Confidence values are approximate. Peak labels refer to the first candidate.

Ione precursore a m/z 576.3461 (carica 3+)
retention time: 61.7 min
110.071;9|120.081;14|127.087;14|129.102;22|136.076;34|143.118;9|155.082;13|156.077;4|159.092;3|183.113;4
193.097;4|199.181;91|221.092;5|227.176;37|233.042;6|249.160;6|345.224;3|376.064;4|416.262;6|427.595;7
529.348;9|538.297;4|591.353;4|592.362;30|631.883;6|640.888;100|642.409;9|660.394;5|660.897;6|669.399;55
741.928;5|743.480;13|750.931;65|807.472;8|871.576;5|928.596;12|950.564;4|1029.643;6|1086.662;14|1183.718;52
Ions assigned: 345.224 is y3 +RAV, 416.262 is y4 +A, 529.348 is y5 +L, 743.480 is y7 +TL, 871.576 is y8 +K, 928.596 is y9 +G, 1029.643 is y10 +T, 1086.662 is y11 +G, 1183.718 is y12 +P, 592.362 is y12(2+), 640.888 is y13(2+) +P, 669.399 is y14(2+) +G, 750.931 is y15(2+) +Y, 807.472 is y16(2+) +L, 227.176 is b2 +LL, 631.883 is y13-H2O(2+), 660.394 is y14-H2O(2+), 741.928 is y15-H2O(2+), 199.181 is a2, 127.087 is int. GP-CO, 155.082 is int. GP, 193.097 is int. YG-CO, 221.092 is int. YG, 538.297 is int. PPGTGK, 136.076 is imm(Y), 660.897 is y14-H2O(2+) M+1
Best match: LLYGPPGTGKTLLARAV
ID confidence: low, 50%
Other contenders: LLYGPPGTGKTLIARAV, low, 50%
The sequence fits with Ile and with Leu.
Observed mass: 1726.016 Da

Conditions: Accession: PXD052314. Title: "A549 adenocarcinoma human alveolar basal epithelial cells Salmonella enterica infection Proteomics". Species in the dataset: Escherichia coli and Homo sapiens. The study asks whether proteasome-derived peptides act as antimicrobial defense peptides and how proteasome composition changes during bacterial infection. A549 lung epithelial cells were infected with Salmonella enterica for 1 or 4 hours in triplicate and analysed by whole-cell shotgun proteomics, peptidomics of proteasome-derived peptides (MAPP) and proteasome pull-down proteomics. Experimental condition: strain: A549; material: cells. Protease treatment was omitted before the peptides were measured. Fragmentation was carried out by HCD, with Orbitrap Exploris 480 as the instrument.